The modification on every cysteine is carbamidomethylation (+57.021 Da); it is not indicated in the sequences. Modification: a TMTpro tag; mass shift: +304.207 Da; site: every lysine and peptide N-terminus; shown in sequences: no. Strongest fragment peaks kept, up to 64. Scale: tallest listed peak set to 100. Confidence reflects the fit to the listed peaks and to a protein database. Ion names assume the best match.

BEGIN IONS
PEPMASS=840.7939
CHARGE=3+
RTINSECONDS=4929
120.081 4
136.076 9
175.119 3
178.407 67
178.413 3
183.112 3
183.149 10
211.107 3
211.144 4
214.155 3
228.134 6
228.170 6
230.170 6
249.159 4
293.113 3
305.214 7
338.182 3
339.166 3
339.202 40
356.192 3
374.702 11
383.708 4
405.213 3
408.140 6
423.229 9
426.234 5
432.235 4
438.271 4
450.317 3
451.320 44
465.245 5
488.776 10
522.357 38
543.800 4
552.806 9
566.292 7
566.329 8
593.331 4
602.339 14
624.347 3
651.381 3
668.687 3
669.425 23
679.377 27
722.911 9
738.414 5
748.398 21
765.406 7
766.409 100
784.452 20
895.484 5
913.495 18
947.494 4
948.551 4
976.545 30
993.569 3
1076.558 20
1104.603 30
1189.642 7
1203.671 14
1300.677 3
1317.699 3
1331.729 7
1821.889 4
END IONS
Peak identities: 451.32 = y1, 522.36 = y2, 669.43 = y3, 784.45 = y4, 913.50 = y5, 1076.56 = y6, 1189.64 = y7, 1317.70 = y8, 465.25 = b1, 566.29 = b2, 679.38 = b3, 766.41 = b4, 976.55 = b6, 1104.60 = b7, 1203.67 = b8, 1331.73 = b9, 895.48 = y5-H2O, 1300.68 = y8-NH3, 748.40 = b4-H2O, 651.38 = a3, 738.41 = a4, 948.55 = a6, 183.15 = internal-PL-CO, 211.14 = internal-PL, 228.13 = internal-QV, 293.11 = internal-YE, 339.20 = internal-PLQ, 356.19 = internal-QVQ, 405.21 = internal-QLY, 408.14 = internal-YED, 426.23 = internal-SPLQ, 438.27 = internal-PLQV, 566.33 = internal-PLQVQ, 120.08 = immonium F, 136.08 = immonium Y, 305.21 = tag ion
Proposed peptide: CTLSPLQVQLYEDFAK, 99%
PTMs: only the fixed ones | Molecular formula: C102[13C]14H184N22[15N]4O33S | Calculated monoisotopic mass: 2519.3591 Da | Error: +0.3 ppm | Bonds covered: 14 of 15 | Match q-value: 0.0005 | Protein match: TATA-binding protein-associated factor 172 (BTAF1, O14981) | Species: Homo sapiens | Neutral mass: 2519.360 Da

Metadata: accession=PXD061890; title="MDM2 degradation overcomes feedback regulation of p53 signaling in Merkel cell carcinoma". Biological source: Homo sapiens. For digestion, trypsin was used. Peptides were fragmented with HCD and the spectra were recorded on Orbitrap Fusion Lumos.